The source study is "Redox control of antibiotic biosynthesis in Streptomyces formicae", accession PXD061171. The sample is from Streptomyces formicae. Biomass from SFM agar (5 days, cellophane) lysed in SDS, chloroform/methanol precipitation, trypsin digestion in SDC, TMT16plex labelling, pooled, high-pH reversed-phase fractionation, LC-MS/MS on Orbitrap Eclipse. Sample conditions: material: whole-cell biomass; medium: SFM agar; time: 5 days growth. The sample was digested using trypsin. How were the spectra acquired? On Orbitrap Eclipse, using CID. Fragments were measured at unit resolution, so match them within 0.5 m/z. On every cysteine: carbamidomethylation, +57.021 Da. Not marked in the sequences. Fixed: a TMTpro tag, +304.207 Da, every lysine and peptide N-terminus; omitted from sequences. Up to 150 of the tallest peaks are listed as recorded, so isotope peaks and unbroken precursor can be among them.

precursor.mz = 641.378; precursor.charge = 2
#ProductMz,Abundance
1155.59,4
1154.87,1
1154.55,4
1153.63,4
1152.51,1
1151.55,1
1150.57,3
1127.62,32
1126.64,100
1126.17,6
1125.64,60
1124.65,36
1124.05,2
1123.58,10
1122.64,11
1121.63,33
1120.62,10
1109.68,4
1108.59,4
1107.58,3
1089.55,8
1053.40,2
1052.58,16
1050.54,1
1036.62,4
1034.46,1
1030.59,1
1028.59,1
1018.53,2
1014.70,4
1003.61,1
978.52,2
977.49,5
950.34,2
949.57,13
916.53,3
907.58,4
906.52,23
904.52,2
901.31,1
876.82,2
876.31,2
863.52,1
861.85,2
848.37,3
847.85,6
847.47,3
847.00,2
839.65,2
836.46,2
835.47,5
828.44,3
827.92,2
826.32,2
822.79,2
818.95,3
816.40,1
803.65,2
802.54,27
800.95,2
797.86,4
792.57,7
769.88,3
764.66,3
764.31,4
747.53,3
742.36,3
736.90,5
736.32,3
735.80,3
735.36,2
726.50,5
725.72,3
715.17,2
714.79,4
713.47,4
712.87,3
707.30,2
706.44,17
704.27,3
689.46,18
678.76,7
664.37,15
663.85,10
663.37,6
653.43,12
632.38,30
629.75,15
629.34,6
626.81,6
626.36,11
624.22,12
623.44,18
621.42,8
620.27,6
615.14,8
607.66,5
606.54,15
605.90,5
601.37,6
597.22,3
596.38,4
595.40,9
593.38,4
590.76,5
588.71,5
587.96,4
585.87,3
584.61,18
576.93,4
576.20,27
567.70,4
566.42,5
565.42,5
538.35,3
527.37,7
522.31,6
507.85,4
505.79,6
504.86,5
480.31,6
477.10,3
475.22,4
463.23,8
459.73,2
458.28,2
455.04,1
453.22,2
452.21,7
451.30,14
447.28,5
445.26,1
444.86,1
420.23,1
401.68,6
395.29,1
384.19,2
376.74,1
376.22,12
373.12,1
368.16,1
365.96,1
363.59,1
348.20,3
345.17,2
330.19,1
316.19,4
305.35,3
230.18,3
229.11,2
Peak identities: 229.11 -> y2-NH3 | 316.19 -> y3-NH3 | 348.20 -> a1 | 376.22 -> b1 | 447.28 -> b2 | 463.23 -> y4-NH3 | 480.31 -> y4 | 576.20 -> b3 | 593.38 -> y5 | 632.38 -> p-H2O^2 | 689.46 -> b4 | 706.44 -> y6 | 707.30 -> y6+i | 802.54 -> b5 | 803.65 -> b5+i | 835.47 -> y7 | 836.46 -> y7+i | 906.52 -> y8 | 907.58 -> y8+i | 949.57 -> b6 | 1036.62 -> b7 | 1107.58 -> b8
Interpretation: AAELIFSAR (99%)
Modifications: only the fixed ones; Molecular formula: C52[13C]7H97N13[15N]2O16; Monoisotopic mass: 1280.7413 Da; Explained intensity: 21%; Cleavages seen: 8 of 8; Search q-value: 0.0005; Organism: Streptomyces formicae; Precursor neutral mass: 1280.741 Da; Order taken from the database: none